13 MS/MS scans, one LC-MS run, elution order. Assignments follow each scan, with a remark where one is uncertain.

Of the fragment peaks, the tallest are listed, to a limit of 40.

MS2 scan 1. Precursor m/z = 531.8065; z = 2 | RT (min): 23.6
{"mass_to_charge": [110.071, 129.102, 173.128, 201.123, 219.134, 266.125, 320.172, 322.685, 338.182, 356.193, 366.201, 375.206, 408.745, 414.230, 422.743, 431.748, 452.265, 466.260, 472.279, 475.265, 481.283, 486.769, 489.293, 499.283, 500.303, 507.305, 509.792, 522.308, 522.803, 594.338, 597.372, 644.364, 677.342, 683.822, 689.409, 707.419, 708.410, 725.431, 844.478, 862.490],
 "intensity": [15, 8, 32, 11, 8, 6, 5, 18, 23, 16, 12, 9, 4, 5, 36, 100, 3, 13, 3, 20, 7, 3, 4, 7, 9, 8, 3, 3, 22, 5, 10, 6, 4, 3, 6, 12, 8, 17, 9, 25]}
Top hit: TVHQKIHSL (almost certain, 99%)
Chemical formula: C47H79N15O13
Backbone bonds with an ion: 8 of 8
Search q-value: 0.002
Observed mass: 1061.598 Da
Ions assigned: 110.071: imm. H | 173.128: a2+ | 201.123: b2+ | 219.134: y2+ | 266.125: internal HQ | 320.172: b3-H2O+ | 338.182: b3+ | 356.193: y3+ | 414.230: b7-NH3++ | 422.743: b7++ | 431.748: y7++ | 466.260: b8++ | 472.279: y8-H2O++ | 481.283: y8++ | 507.305: internal HQKI | 522.803: precursor-H2O++ | 594.338: b5+ | 597.372: y5+ | 689.409: b6-H2O+ | 707.419: b6+ | 708.410: y6-NH3+ | 725.431: y6+ | 844.478: b7+ | 862.490: y7+

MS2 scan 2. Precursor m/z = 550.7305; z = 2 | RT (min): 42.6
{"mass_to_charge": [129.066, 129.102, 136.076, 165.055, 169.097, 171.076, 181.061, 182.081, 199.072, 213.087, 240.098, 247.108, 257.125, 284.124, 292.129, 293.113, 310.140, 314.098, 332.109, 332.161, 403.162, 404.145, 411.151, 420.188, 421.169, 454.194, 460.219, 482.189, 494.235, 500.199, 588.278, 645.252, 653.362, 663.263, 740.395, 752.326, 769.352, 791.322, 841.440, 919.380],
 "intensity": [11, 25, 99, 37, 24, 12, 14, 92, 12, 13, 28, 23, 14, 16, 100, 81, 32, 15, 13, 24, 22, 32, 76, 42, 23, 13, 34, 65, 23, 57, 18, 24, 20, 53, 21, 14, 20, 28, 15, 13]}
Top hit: ESDPAYQQY (almost certain, 99%)
Chemical formula: C48H65N11O19
Backbone bonds with an ion: 5 of 8
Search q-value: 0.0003
Observed mass: 1099.446 Da
Ions assigned: 136.076: imm. Y | 169.097: internal PA | 182.081: y1+ | 199.072: b2-H2O+ | 213.087: internal DP | 257.125: internal QQ | 284.124: internal DPA | 292.129: y2-H2O+ | 293.113: y2-NH3+ | 310.140: y2+ | 314.098: b3-H2O+ | 332.109: b3+ | 332.161: internal PAY | 411.151: b4-H2O+ | 420.188: y3-H2O+ | 421.169: y3-NH3+ | 460.219: internal PAYQ | 482.189: b5-H2O+ | 500.199: b5+ | 588.278: internal PAYQQ | 645.252: b6-H2O+ | 663.263: b6+ | 752.326: y6-NH3+ | 769.352: y6+ | 791.322: b7+ | 919.380: b8+

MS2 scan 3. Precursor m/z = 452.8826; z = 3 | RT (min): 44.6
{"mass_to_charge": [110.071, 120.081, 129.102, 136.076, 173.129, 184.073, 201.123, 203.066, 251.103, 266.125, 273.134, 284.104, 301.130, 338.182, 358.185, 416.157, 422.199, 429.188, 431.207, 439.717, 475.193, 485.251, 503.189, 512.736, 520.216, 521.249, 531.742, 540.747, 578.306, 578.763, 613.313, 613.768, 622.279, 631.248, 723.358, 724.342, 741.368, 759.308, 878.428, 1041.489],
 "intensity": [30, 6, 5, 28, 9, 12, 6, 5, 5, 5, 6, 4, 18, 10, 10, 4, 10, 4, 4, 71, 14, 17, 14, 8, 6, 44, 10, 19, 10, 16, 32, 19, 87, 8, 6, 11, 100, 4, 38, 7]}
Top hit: ISDYHQQFRY (almost certain, 99%)
Chemical formula: C62H85N17O18
Backbone bonds with an ion: 8 of 9
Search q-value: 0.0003
Observed mass: 1355.626 Da
Ions assigned: 110.071: imm. H | 120.081: imm. F | 136.076: imm. Y | 173.129: a2+ | 201.123: b2+ | 203.066: internal SD | 266.125: internal HQ | 273.134: internal YH-CO | 301.130: internal YH | 338.182: y2+ | 416.157: internal DYH | 429.188: internal YHQ | 431.207: y6-NH3++ | 439.717: y6++ | 485.251: y3+ | 503.189: internal SDYH | 512.736: y7-NH3++ | 521.249: y7++ | 578.763: y8++ | 613.313: y4+ | 613.768: y9-NH3++ | 622.279: y9++ | 724.342: y5-NH3+ | 741.368: y5+ | 878.428: y6+ | 1041.489: y7+

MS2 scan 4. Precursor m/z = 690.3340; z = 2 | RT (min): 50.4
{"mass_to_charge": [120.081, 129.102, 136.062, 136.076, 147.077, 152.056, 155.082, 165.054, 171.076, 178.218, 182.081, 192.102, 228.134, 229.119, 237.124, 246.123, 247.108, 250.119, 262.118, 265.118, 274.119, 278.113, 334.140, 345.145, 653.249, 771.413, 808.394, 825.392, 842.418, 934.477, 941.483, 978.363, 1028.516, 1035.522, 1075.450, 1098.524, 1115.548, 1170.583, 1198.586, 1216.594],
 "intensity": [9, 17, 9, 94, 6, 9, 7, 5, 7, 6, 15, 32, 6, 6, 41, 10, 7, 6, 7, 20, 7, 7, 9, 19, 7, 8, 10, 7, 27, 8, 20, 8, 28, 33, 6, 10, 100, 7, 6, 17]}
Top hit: YTSSVNRLNYY (almost certain, 99%)
Chemical formula: C62H90N16O20
Backbone bonds with an ion: 8 of 10
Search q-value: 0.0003
Observed mass: 1378.653 Da
Ions assigned: 136.076: imm. Y | 182.081: y1+ | 228.134: internal LN | 237.124: a2+ | 247.108: b2-H2O+ | 250.119: internal NY-CO | 265.118: b2+ | 278.113: internal NY | 334.140: b3-H2O+ | 345.145: y2+ | 808.394: b7+ | 825.392: y6-NH3+ | 842.418: y6+ | 941.483: y7+ | 1028.516: y8+ | 1035.522: b9+ | 1098.524: y9-NH3+ | 1115.548: y9+ | 1170.583: a10+ | 1198.586: b10+ | 1216.594: y10+

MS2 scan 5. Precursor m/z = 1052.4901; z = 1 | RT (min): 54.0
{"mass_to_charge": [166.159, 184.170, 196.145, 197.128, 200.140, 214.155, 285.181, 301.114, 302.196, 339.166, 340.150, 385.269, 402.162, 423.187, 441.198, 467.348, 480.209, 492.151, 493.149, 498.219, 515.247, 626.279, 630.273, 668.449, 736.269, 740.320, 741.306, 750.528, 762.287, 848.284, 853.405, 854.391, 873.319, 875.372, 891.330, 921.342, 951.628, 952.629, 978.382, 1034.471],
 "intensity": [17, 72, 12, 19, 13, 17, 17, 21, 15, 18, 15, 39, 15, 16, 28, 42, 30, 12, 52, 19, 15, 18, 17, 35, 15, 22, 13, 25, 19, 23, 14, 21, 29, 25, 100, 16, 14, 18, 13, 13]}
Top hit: QIDTGENLY (about even, 60%); or something else (about even, 40%)
Observed mass: 1051.483 Da
Ions assigned: 214.155: a2+ | 441.198: b4-NH3+ | 498.219: b5-NH3+ | 515.247: b5+ | 626.279: b6-H2O+ | 740.320: b7-H2O+ | 741.306: b7-NH3+ | 853.405: b8-H2O+ | 854.391: b8-NH3+ | 1034.471: precursor-H2O+

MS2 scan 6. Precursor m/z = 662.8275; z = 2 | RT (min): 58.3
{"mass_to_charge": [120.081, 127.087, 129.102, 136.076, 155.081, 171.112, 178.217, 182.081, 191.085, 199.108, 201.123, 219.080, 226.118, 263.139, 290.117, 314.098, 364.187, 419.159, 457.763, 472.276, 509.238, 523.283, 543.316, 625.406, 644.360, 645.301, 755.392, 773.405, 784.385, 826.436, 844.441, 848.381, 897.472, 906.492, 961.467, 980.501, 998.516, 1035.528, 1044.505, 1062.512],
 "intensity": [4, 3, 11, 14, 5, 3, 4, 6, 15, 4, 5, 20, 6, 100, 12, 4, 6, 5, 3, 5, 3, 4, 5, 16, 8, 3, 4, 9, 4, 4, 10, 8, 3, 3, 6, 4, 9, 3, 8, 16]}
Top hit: M[Oxidation]AAETAKELTPF (almost certain, 99%)
Chemical formula: C58H93N13O20S
Backbone bonds with an ion: 6 of 11
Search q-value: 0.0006
Observed mass: 1323.640 Da
Ions assigned: 120.081: imm. F | 155.081: b2-CH4SO+ | 171.112: internal TP-CO | 191.085: a2+ | 199.108: internal TP | 219.080: b2+ | 226.118: b3-CH4SO+ | 263.139: y2+ | 290.117: b3+ | 364.187: y3+ | 419.159: b4+ | 472.276: internal KELT | 784.385: b8-CH4SO+ | 848.381: b8+ | 897.472: b9-CH4SO+ | 906.492: y8+ | 961.467: b9+ | 998.516: b10-CH4SO+ | 1035.528: y9+ | 1044.505: b10-H2O+ | 1062.512: b10+

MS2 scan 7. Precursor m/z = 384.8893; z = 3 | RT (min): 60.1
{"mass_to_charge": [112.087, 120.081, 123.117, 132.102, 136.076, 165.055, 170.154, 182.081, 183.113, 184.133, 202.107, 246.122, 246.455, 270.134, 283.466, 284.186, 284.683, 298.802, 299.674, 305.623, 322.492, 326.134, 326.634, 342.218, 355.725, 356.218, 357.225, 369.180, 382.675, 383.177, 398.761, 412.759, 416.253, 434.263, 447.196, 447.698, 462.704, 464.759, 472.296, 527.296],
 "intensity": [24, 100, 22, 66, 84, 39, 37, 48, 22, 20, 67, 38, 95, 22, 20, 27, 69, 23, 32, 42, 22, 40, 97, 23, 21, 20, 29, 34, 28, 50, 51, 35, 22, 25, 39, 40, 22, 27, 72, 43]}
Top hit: VADRRLLFY (almost certain, 99%)
Chemical formula: C54H85N15O13
Backbone bonds with an ion: 6 of 8
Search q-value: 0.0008
Observed mass: 1151.646 Da
Ions assigned: 112.087: imm. R-NH3 | 120.081: imm. F | 136.076: imm. Y | 182.081: y1+ | 299.674: b5++ | 356.218: b6++ | 412.759: b7++ | 434.263: y6++ | 527.296: y8++

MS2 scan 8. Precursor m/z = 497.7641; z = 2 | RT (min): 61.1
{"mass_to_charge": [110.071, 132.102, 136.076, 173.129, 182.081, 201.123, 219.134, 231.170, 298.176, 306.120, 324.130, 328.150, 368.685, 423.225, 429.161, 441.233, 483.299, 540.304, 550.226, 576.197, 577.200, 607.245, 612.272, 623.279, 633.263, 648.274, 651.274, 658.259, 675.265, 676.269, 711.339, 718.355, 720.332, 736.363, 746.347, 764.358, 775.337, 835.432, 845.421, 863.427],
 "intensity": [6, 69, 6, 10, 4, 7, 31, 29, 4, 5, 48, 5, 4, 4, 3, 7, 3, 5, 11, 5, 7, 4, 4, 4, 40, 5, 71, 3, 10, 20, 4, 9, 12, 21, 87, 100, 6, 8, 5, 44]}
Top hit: DAHPETIVL (almost certain, 99%)
Chemical formula: C44H71N11O15
Backbone bonds with an ion: 5 of 8
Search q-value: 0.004
Observed mass: 993.514 Da
Ions assigned: 110.071: imm. H | 132.102: y1+ | 231.170: y2+ | 306.120: b3-H2O+ | 324.130: b3+ | 328.150: internal PET | 441.233: internal PETI | 540.304: internal PETIV | 550.226: b5+ | 623.279: a6+ | 633.263: b6-H2O+ | 651.274: b6+ | 736.363: a7+ | 746.347: b7-H2O+ | 764.358: b7+ | 835.432: a8+ | 845.421: b8-H2O+ | 863.427: b8+

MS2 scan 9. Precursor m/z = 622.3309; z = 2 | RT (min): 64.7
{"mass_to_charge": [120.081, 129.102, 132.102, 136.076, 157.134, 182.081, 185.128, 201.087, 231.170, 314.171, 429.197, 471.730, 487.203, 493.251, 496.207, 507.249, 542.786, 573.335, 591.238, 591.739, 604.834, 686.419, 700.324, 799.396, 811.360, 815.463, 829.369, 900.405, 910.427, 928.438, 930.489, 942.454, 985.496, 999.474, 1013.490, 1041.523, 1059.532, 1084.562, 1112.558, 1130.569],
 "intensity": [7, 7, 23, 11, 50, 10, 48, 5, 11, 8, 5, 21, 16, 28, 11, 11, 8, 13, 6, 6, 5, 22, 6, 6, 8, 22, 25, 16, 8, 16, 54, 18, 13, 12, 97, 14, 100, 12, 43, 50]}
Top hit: LAEDELRDAVL (almost certain, 99%)
Chemical formula: C53H90N14O20
Backbone bonds with an ion: 9 of 10
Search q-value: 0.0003
Observed mass: 1242.647 Da
Ions assigned: 132.102: y1+ | 157.134: a2+ | 185.128: b2+ | 201.087: internal AE | 231.170: y2+ | 314.171: b3+ | 429.197: b4+ | 471.730: b8++ | 487.203: internal EDEL | 507.249: b9++ | 573.335: y5+ | 686.419: y6+ | 815.463: y7+ | 930.489: y8+ | 942.454: b8+ | 985.496: a9+ | 1013.490: b9+ | 1041.523: y9-H2O+ | 1059.532: y9+ | 1084.562: a10+ | 1112.558: b10+ | 1130.569: y10+

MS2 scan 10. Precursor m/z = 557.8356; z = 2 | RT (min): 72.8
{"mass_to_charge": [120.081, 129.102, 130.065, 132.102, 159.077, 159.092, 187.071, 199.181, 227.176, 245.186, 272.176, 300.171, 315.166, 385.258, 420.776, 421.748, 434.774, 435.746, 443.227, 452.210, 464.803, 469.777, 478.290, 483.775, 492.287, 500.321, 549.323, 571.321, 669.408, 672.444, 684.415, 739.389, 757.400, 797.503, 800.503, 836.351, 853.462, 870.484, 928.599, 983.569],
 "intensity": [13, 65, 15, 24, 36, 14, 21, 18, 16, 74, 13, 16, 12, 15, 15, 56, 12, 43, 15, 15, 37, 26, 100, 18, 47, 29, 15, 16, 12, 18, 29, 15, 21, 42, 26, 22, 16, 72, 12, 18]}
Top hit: DAKQKWLLL (almost certain, 99%)
Chemical formula: C53H87N13O13
Backbone bonds with an ion: 8 of 8
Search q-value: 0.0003
Observed mass: 1113.657 Da
Ions assigned: 132.102: y1+ | 159.077: a2+ | 159.092: imm. W | 187.071: b2+ | 227.176: y2-H2O+ | 245.186: y2+ | 272.176: internal WL-CO | 300.171: internal WL | 315.166: b3+ | 385.258: internal KQK | 435.746: b7++ | 443.227: b4+ | 464.803: y7++ | 483.775: b8-NH3++ | 492.287: b8++ | 500.321: y8++ | 549.323: precursor-NH3++ | 571.321: b5+ | 672.444: y5+ | 739.389: b6-H2O+ | 757.400: b6+ | 800.503: y6+ | 853.462: b7-NH3+ | 870.484: b7+ | 928.599: y7+ | 983.569: b8+

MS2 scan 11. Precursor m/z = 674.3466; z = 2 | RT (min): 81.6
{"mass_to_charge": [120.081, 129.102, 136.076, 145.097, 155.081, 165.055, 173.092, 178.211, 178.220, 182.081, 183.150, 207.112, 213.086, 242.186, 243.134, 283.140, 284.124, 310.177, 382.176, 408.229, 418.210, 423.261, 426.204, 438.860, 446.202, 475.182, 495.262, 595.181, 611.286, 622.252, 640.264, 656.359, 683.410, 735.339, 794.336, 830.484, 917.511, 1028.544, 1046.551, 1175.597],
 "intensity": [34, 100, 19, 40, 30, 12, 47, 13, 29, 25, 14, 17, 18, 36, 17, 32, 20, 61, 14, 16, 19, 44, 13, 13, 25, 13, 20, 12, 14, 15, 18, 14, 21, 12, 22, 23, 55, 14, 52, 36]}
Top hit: ATEESFFILKY (almost certain, 99%)
Chemical formula: C65H94N12O19
Backbone bonds with an ion: 8 of 10
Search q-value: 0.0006
Observed mass: 1346.679 Da
Ions assigned: 120.081: imm. F | 136.076: imm. Y | 145.097: a2+ | 155.081: b2-H2O+ | 173.092: b2+ | 182.081: y1+ | 242.186: internal LK | 284.124: b3-H2O+ | 310.177: y2+ | 382.176: internal SFF | 408.229: internal FFI | 423.261: y3+ | 495.262: internal SFFI | 683.410: y5+ | 794.336: b7-H2O+ | 830.484: y6+ | 917.511: y7+ | 1028.544: y8-H2O+ | 1046.551: y8+ | 1175.597: y9+

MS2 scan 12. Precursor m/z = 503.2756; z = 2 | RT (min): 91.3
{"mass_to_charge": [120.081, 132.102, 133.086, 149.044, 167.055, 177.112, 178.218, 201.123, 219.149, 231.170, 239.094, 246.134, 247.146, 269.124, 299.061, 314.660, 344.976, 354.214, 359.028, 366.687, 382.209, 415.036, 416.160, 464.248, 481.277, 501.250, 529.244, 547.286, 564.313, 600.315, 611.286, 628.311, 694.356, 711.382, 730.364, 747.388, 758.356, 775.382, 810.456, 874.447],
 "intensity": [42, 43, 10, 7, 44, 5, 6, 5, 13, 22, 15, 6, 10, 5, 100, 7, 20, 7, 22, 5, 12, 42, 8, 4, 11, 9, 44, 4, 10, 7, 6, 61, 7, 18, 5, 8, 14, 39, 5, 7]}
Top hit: M[Oxidation]PGNIVFVL (almost certain, 99%)
Chemical formula: C47H76N10O12S
Backbone bonds with an ion: 5 of 8
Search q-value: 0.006
Observed mass: 1004.537 Da
Ions assigned: 120.081: imm. F | 132.102: y1+ | 219.149: internal VF-CO | 231.170: y2+ | 247.146: internal VF | 269.124: internal PGN | 382.209: internal PGNI | 416.160: b4+ | 481.277: internal PGNIV | 501.250: a5+ | 529.244: b5+ | 564.313: b6-CH4SO+ | 600.315: a6+ | 611.286: b6-NH3+ | 628.311: b6+ | 711.382: b7-CH4SO+ | 747.388: a7+ | 758.356: b7-NH3+ | 775.382: b7+ | 810.456: b8-CH4SO+ | 874.447: b8+

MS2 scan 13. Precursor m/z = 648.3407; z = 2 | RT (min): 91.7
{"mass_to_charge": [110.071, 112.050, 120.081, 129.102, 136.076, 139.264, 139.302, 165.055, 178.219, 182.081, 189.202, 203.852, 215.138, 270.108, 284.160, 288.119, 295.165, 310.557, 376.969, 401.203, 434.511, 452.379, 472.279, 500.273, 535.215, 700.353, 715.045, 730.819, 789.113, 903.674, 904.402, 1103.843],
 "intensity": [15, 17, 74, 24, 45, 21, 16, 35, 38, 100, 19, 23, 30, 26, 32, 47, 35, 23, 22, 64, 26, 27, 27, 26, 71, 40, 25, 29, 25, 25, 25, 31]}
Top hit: ASELVAELSTLY (almost certain, 99%)
Chemical formula: C58H94N12O21
Backbone bonds with an ion: 6 of 11
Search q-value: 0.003
Observed mass: 1294.667 Da
Ions assigned: 136.076: imm. Y | 182.081: y1+ | 270.108: b3-H2O+ | 288.119: b3+ | 295.165: y2+ | 401.203: b4+ | 472.279: a5+ | 500.273: b5+ | 700.353: b7+

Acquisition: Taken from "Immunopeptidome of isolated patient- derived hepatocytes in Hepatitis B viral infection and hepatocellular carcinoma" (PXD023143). organism=Homo sapiens. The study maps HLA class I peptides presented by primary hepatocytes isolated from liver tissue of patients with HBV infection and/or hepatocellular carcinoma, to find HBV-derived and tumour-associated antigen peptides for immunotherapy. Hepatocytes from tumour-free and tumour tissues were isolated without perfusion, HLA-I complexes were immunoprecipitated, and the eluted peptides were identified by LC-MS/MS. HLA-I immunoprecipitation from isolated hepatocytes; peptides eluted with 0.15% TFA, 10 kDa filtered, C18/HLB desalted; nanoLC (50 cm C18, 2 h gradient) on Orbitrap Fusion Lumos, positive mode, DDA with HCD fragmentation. The sample: extract: HLA-I bound peptides (immunoprecipitation). These are peptides measured without any protease digest. Instrument = Orbitrap Fusion Lumos; fragmentation = HCD.